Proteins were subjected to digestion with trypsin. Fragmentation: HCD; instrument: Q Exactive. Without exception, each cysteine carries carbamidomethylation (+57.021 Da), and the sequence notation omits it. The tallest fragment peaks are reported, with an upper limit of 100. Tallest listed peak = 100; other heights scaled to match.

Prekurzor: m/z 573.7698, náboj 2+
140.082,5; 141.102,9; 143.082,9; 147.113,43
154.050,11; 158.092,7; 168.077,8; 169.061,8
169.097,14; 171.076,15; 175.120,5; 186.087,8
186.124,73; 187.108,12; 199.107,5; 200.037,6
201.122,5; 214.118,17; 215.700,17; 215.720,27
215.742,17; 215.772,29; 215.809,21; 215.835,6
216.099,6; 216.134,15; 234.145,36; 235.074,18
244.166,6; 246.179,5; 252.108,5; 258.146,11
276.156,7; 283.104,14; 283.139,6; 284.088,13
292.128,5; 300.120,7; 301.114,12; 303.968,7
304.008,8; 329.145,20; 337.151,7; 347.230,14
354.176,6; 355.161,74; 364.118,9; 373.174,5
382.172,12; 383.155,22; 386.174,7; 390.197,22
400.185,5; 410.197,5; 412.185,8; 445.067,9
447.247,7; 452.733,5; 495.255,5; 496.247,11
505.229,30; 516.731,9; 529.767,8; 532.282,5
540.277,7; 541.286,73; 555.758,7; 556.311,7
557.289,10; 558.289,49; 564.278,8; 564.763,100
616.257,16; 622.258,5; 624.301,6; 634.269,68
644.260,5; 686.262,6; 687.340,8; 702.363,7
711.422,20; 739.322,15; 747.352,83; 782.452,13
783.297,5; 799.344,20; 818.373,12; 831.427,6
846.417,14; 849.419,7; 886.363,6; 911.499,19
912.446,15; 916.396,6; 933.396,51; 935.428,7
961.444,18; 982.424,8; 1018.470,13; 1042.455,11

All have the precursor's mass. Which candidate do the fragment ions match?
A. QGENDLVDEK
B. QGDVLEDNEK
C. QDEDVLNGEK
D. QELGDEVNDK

Option B: QGDVLEDNEK. Per candidate, the matched b and y ions number 5 for A, 12 for B, 3 for C and 2 for D.

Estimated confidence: 0.99
Marked peaks: 564.763 = p-H2O²⁺ | 747.352 = y6 | 634.269 = y5 | 147.113 = y1 | 505.229 = y4 | 390.197 = y3 | 383.155 = b4-NH3 | 961.444 = y8 | 616.257 = y5-H2O | 739.322 = b7-H2O | 283.104 = b3-H2O | 846.417 = y7 | 1018.470 = y9 | 284.088 = b3-NH3 | 301.114 = b3 | 382.172 = b4-H2O | 258.146 = y2-H2O | 496.247 = b5-NH3 | 186.087 = b2 | 168.077 = b2-H2O | 982.424 = b9-H2O | 169.061 = b2-NH3 | 276.156 = y2 | 158.092 = a2 | 624.301 = b6-H2O | 495.255 = b5-H2O | 400.185 = b4 | 373.174 = y3-NH3